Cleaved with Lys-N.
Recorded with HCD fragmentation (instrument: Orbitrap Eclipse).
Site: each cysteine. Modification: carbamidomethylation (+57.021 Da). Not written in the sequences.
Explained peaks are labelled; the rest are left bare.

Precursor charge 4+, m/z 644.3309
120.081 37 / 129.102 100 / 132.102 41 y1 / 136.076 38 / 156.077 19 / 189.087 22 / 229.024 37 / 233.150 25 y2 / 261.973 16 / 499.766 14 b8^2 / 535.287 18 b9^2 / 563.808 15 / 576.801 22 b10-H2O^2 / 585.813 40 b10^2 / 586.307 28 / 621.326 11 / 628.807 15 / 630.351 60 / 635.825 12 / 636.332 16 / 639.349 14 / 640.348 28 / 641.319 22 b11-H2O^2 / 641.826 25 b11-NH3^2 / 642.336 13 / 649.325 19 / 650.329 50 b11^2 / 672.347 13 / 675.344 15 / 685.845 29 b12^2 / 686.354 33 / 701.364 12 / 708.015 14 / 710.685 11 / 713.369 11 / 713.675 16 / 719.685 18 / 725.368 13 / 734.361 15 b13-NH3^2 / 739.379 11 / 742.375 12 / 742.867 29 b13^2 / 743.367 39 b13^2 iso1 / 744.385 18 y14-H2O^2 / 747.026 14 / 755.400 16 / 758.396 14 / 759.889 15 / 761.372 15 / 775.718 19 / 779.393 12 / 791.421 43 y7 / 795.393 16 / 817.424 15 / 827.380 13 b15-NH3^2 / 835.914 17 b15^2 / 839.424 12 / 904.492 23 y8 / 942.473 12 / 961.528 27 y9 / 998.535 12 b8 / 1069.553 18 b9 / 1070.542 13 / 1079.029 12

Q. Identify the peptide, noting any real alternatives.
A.
1) KLQRELDDATEANEGLSREVSTL | confident

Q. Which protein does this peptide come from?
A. Myosin-10 (MYH10, P35580), residues 1902 to 1924.

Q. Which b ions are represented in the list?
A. b8, b9, b10, b11, b12, b13 and b15.